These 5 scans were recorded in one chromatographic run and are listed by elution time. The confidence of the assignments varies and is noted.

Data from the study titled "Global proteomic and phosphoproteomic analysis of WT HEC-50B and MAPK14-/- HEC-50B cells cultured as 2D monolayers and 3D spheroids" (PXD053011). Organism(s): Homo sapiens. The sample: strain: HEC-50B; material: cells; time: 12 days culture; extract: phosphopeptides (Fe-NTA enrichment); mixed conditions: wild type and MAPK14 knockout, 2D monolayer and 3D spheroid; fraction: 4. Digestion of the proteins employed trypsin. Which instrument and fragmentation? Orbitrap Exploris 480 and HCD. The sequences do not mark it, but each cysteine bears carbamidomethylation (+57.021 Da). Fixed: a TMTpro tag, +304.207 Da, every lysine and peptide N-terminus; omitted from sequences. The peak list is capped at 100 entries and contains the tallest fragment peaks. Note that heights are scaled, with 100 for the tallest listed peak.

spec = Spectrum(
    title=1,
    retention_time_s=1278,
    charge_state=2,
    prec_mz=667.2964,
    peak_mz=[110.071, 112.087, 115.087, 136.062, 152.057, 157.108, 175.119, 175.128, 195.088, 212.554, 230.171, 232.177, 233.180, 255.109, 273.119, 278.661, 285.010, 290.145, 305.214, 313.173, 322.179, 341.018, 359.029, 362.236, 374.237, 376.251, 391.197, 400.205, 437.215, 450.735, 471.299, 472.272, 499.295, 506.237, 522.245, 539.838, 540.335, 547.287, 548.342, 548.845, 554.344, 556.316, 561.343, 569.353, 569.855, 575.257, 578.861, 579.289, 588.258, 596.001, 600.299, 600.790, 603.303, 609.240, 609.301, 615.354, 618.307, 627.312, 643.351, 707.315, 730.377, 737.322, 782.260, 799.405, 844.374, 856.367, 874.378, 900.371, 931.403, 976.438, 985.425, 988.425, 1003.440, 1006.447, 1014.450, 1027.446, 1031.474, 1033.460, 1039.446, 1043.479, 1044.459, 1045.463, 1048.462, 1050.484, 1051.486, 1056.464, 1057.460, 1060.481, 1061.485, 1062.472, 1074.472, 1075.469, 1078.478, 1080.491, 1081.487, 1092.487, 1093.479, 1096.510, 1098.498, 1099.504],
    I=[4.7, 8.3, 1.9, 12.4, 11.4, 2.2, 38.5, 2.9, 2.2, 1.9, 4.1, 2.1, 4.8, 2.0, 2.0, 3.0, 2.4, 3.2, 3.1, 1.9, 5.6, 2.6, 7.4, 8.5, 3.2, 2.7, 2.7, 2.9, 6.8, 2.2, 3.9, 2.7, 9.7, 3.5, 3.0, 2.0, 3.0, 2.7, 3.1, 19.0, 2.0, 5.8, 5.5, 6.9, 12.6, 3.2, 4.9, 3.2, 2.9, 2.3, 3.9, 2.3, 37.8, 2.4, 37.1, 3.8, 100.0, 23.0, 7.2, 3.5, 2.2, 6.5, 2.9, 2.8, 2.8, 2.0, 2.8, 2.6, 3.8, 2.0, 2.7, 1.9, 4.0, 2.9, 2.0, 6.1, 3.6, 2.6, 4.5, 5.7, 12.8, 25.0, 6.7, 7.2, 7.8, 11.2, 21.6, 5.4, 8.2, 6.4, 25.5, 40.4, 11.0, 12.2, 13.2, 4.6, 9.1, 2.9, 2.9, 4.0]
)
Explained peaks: imm H 110.071, imm R-NH3 112.087, y1-H2O+ 157.108, y1+ 175.119, y2-NH3+ 273.119, y2+ 290.145, whole tag 305.214, b4-H2O++ 313.173, b4++ 322.179, b1+ 362.236, b6-H3PO4++ 400.205, y3+ 437.215, a2+ 471.299, b2+ 499.295, y4-H3PO4+ 506.237, b3+ 556.316, a4+ 615.354, parent-H3PO4++ 618.307, b4+ 643.351, b5+ 730.377, y7-H3PO4+ 737.322, b6-H3PO4+ 799.405, y8-H3PO4+ 874.378, b7+ 1044.459
Likeliest peptide: GHGSSS[Phospho]FDR
ID confidence: fairly confident
Protein's organism: Homo sapiens; Termini: one end was not made by the enzyme

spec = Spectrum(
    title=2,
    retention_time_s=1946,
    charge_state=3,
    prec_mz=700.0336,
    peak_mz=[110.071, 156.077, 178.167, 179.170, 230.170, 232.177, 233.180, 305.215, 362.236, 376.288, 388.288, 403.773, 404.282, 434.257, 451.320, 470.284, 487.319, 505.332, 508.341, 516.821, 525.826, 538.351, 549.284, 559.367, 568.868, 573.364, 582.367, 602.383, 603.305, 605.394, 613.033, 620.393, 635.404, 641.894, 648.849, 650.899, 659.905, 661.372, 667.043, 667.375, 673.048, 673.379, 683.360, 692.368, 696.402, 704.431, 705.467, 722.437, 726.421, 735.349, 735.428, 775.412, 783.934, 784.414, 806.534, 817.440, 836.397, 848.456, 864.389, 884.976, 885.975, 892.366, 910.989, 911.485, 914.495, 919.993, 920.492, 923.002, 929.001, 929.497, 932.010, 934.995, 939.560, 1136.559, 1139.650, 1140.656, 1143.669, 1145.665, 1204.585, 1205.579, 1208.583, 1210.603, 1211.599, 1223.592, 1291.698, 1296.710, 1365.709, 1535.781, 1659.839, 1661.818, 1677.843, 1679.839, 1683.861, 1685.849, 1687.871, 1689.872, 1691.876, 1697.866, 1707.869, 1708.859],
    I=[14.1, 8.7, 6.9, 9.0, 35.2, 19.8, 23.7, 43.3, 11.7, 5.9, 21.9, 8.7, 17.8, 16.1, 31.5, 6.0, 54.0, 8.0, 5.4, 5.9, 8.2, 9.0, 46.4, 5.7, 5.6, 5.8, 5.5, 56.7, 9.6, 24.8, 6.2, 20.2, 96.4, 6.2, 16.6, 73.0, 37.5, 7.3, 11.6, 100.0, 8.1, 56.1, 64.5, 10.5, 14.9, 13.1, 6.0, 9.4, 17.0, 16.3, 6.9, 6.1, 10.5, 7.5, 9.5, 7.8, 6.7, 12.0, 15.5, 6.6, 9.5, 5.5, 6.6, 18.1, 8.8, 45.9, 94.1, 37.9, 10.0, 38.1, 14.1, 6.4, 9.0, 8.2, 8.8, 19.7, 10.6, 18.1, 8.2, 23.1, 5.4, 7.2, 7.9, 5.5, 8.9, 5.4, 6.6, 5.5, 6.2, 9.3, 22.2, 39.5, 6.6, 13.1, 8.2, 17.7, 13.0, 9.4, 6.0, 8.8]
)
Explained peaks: whole tag 305.215, b1+ 434.257, y1+ 451.320, y2+ 538.351, b2+ 549.284, y5-H3PO4++ 568.868, y3+ 635.404, b6++ 648.849, parent-H3PO4+++ 667.375, y6-H2O++ 673.379, b7-H3PO4++ 683.360, y4-H3PO4+ 704.431, y8-H3PO4++ 726.421, b4+ 735.349, y8++ 775.412, y9-H3PO4++ 783.934, a5+ 836.397, b5+ 864.389, b7-H3PO4+ 1365.709
Likeliest peptide: EDGEEKS[Phospho]PSK
ID confidence: confident
Protein's organism: Homo sapiens; Termini: one end was not made by the enzyme

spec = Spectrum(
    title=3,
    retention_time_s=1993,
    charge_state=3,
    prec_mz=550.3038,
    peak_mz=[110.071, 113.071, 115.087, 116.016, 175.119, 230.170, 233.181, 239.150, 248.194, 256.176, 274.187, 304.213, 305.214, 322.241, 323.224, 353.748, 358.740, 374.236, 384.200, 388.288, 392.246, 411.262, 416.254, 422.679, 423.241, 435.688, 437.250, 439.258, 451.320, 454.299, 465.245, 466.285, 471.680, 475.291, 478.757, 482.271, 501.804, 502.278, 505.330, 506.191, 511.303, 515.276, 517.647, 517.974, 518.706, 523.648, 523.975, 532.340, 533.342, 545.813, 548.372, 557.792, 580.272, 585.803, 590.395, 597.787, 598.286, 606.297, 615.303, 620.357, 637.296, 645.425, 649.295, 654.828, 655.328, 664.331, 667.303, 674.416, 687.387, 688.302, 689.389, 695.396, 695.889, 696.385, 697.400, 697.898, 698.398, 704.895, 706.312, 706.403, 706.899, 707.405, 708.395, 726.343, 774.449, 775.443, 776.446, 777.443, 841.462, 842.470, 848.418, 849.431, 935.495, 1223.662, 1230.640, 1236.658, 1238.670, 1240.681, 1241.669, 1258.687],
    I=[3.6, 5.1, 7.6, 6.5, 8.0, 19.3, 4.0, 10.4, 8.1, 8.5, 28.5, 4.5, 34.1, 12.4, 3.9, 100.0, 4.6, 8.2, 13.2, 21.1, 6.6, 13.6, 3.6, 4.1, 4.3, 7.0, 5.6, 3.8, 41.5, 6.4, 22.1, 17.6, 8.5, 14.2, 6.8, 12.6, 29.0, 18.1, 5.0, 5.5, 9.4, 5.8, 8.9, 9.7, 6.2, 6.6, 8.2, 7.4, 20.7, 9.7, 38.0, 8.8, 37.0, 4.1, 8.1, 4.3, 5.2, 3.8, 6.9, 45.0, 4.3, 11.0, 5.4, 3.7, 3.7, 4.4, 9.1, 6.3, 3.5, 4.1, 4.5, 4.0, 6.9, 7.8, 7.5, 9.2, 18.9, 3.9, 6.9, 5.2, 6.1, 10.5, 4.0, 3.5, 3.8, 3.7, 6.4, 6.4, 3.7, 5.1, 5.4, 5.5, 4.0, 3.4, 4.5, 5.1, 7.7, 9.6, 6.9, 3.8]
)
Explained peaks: whole tag 305.214, b1+ 392.246, b5++ 439.258, y1+ 451.320, y6-H3PO4++ 466.285, b7-H3PO4++ 502.278, b2+ 505.330, y6++ 515.276, parent-H3PO4+++ 517.647, y2+ 548.372, b3+ 620.357, y4-H3PO4+ 674.416
Likeliest peptide: SLDTRGS[Phospho]PK
ID confidence: confident
Protein's organism: Homo sapiens; Termini: one end was not made by the enzyme

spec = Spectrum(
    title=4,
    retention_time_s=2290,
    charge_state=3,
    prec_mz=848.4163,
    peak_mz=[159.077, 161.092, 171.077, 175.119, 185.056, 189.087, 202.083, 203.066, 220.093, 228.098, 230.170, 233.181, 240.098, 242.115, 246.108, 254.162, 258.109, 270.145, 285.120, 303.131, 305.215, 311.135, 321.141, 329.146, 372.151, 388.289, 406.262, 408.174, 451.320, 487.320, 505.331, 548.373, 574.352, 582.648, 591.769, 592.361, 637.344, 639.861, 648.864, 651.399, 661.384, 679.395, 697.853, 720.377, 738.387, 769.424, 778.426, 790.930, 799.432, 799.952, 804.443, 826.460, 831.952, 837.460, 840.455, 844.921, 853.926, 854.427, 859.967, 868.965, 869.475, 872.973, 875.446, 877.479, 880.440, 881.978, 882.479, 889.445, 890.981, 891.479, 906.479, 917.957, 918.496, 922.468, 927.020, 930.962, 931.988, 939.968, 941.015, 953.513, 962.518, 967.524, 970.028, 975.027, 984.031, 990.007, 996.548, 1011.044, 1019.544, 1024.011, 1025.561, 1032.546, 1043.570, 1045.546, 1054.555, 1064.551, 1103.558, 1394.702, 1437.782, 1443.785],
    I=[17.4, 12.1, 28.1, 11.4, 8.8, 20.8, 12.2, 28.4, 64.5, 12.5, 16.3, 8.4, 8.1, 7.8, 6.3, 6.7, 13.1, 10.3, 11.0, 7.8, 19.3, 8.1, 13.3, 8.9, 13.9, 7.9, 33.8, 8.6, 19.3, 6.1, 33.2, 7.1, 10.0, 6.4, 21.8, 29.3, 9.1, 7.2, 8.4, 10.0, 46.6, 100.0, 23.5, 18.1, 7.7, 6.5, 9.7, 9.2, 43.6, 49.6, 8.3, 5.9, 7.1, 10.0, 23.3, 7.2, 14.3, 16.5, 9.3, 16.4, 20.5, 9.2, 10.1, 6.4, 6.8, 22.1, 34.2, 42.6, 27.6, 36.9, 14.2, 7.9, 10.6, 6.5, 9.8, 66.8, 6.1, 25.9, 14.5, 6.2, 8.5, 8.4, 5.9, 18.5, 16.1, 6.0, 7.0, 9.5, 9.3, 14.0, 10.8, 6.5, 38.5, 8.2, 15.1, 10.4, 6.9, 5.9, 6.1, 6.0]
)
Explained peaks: internal SA 159.077, internal ST-CO 161.092, internal ST-H2O 171.077, internal ST 189.087, y2-H2O+ 202.083, y2-NH3+ 203.066, y2+ 220.093, internal SAS-H2O 228.098, internal PGS 242.115, internal SAS 246.108, internal PR 254.162, y3-H2O+ 303.131, whole tag 305.215, y3+ 321.141, b1+ 406.262, y4+ 408.174, b2-H2O+ 487.320, b2+ 505.331, b3-H2O+ 574.352, b3+ 592.361, b10-H3PO4++ 648.864, a4+ 651.399, b4-H2O+ 661.384, b4+ 679.395, b10++ 697.853, b13-H3PO4++ 769.424, b15-H3PO4++ 840.455, b14-H2O++ 844.921, b14++ 853.926, b14++ isotope 854.427, b15-H2O++ 880.440, b15++ 889.445, b16-H3PO4++ 890.981, b16-H3PO4++ isotope 891.479, b16-H2O++ 930.962, b16++ 939.968, b18-H3PO4++ 984.031, b19-H3PO4++ 1019.544, b18-H2O++ 1024.011, b8-H3PO4+ 1043.570, b10+ 1394.702
Likeliest peptide: TVSSPPTS[Phospho]PRPGSAATVSASTSN
ID confidence: leaning
Other candidates: TVSSPPT[Phospho]SPRPGSAATVSASTSN - doubtful
Protein's organism: Homo sapiens

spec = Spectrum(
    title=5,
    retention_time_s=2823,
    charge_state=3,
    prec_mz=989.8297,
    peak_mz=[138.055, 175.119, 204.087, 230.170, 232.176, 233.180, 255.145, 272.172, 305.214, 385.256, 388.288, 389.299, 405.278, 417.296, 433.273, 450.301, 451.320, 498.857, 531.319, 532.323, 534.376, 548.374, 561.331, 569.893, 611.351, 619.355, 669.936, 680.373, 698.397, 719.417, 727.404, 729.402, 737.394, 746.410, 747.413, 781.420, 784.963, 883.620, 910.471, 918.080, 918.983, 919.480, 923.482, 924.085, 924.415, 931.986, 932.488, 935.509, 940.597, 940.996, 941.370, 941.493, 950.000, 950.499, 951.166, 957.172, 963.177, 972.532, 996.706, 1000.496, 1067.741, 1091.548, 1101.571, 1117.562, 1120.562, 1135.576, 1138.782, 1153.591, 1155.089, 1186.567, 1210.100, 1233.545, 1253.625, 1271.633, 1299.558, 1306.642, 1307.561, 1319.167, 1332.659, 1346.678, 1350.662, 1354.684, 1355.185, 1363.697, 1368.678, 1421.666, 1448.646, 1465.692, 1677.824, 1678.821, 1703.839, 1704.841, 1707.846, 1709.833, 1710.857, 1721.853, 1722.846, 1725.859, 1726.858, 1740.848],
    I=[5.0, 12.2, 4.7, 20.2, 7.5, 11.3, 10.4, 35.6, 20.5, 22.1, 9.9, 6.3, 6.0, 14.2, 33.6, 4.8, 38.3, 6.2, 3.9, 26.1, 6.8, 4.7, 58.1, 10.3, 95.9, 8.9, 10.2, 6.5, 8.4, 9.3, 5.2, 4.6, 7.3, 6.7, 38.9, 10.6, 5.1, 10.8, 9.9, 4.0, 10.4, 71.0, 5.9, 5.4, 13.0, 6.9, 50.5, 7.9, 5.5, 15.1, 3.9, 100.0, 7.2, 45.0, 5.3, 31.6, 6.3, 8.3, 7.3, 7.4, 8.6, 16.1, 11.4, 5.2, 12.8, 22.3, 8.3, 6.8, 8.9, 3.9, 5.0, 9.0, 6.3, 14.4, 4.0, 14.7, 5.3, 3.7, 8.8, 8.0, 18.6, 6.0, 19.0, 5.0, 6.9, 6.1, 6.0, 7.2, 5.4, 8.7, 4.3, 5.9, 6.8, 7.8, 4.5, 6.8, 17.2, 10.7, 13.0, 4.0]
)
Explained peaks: whole tag 305.214, a1+ 405.278, b1+ 433.273, y1+ 451.320, y3++ 498.857, y4++ 534.376, b2+ 561.331, y5++ 569.893, y7++ 669.936, b4-H3PO4+ 727.404, y9++ 784.963, y2+ 883.620, y12++ 935.509, parent-H3PO4+++ 957.172, y3+ 996.706, b7-H3PO4+ 1000.496, y4+ 1067.741, y5+ 1138.782, y17-H3PO4++ 1155.089, b9-H3PO4+ 1186.567, b18-H3PO4++ 1210.100
Likeliest peptide: QQPS[Phospho]GSEGEDDDAEAALKK
ID confidence: leaning
Other candidates: QQPSGS[Phospho]EGEDDDAEAALKK - doubtful
Protein's organism: Homo sapiens